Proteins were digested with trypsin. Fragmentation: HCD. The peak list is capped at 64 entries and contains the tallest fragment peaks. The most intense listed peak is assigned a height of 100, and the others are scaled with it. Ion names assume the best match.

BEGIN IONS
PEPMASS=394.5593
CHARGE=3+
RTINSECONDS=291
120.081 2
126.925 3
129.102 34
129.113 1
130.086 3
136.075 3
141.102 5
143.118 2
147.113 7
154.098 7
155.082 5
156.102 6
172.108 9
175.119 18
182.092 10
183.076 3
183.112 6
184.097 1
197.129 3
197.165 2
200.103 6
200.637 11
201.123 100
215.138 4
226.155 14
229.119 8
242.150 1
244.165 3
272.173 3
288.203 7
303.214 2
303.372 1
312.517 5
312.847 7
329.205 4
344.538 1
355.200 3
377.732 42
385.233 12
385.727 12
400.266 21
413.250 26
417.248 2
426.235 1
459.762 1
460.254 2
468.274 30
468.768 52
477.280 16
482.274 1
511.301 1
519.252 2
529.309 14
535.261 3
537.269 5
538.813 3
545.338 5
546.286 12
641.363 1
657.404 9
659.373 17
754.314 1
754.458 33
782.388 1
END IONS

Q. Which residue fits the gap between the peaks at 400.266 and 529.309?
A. Gap of 129.043 observed, consistent with residue mass 129.043 for glutamate (E).

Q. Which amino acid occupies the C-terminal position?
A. That is arginine (R).

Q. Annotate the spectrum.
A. immonium R at 129.113 | int(QA-CO) at 172.108 | y1 at 175.119 | int(QA) at 200.103 | y3++ at 200.637 | a2 at 201.123 | int(PK) at 226.155 | b2 at 229.119 | int(IQ) at 242.150 | y2 at 303.214 | y5++ at 329.205 | int(PKE) at 355.200 | y6++ at 377.732 | y3 at 400.266 | y7++ at 413.250 | int(APKE) at 426.235 | y8-H2O++ at 468.274 | y8-NH3++ at 468.768 | y8++ at 477.280 | y4-H2O at 511.301 | y4 at 529.309 | y5 at 657.404 | y6 at 754.458

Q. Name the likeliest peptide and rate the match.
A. DIQAPKEPKR
How sure: firm, 99%
Alternative assignments: none close

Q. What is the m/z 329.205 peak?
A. Assignment for m/z 329.205: y5++, i.e. the last 5 residues (KEPKR), charge 2+.

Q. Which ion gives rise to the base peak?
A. Peak m/z 201.123 -> a2: the first 2 residues (DI), charge 1+, minus CO.

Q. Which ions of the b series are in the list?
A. b2.